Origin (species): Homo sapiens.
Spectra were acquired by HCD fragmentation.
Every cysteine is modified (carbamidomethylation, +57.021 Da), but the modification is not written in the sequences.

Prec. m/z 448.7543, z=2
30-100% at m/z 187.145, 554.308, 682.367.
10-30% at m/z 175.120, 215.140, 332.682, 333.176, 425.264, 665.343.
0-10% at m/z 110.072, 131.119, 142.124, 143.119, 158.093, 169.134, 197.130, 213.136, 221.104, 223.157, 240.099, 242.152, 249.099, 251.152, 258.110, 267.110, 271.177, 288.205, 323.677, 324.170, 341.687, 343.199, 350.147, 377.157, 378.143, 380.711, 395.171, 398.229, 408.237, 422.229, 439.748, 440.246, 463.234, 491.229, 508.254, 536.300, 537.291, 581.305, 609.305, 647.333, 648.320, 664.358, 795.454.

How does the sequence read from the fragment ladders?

Precursor: m/z 448.7543; charge: 2+; neutral mass: 895.494 Da.

y series, read from the C-terminus, starting from water plus a proton (19.018):
y1 175.120: +156.102 = R
y2 288.205: +113.085 = L/I
y3 425.264: +137.059 = H
y4 554.308: +129.044 = E
y5 682.367: +128.059 = Q
y6 795.454: +113.087 = L/I
Between the last y ion and the whole peptide (MH+): 101.05 = T

Series: b; read from: N-terminus; start: a proton (1.007):
b2 215.140: +214.133 = possibly L/I + T (order not shown)
b3 343.199: +128.059 = Q
b5 609.305: +266.106 = possibly E + H (order not shown)
From the final b ion to the full peptide (MH+, water subtracted): 269.19 = possibly L/I + R (order not shown)

Calculated mass 895.488 Da; matched peptide TLQEHLR. Telling L from I takes more than these masses.

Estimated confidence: 0.98
Explained peaks: imm(H) (110.072), y1-NH3 (158.093), y1 (175.120), a2 (187.145), b2-H2O (197.130), b2 (215.140), internal HL-CO (223.157), internal QE-H2O (240.099), internal LQ (242.152), internal EH-H2O (249.099), internal HL (251.152), internal QE (258.110), internal EH (267.110), y2-NH3 (271.177), y2 (288.205), y5-H2O(2+) (332.682), y5-NH3(2+) (333.176), y5(2+) (341.687), b3 (343.199), internal QEH-H2O (377.157), internal QEH (395.171), y6(2+) (398.229), y3-NH3 (408.237), y3 (425.264), parent-H2O(2+) (439.748), internal LQEH (508.254), y4-H2O (536.300), y4 (554.308), a5 (581.305), b5 (609.305), y5-H2O (664.358), y5-NH3 (665.343), y5 (682.367), y6 (795.454)